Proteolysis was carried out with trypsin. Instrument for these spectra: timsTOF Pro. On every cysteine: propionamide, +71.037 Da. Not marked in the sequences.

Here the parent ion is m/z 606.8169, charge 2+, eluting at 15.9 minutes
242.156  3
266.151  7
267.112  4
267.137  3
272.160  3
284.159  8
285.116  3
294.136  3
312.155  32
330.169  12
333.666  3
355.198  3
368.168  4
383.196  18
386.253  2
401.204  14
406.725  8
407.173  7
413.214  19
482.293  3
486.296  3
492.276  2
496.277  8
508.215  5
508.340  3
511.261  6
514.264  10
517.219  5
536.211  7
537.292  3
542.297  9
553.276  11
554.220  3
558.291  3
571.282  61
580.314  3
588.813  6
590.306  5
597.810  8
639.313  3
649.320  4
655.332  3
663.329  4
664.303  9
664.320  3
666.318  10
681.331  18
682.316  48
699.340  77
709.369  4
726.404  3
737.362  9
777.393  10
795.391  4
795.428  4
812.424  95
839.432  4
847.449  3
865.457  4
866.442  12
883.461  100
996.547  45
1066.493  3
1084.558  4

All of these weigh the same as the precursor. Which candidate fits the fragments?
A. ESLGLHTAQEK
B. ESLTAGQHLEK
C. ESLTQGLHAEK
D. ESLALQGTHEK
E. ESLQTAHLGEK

The answer is D. Per candidate, the matched b and y ions number 4 for A, 4 for B, 5 for C, 11 for D and 4 for E.

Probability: 99%
Peaks accounted for:
- 413.214: y3
- 514.264: y4
- 571.282: y5
- 699.340: y6
- 812.424: y7
- 406.725: y7²⁺
- 883.461: y8
- 996.547: y9
- 542.297: y10²⁺
- 330.169: b3
- 401.204: b4
- 553.276: y5-H2O
- 681.331: y6-H2O
- 682.316: y6-NH3
- 795.391: y7-NH3
- 865.457: y8-H2O
- 866.442: y8-NH3
- 312.155: b3-H2O
- 383.196: b4-H2O
- 496.277: b5-H2O
- 597.810: parent-H2O²⁺
- 272.160: internal SLA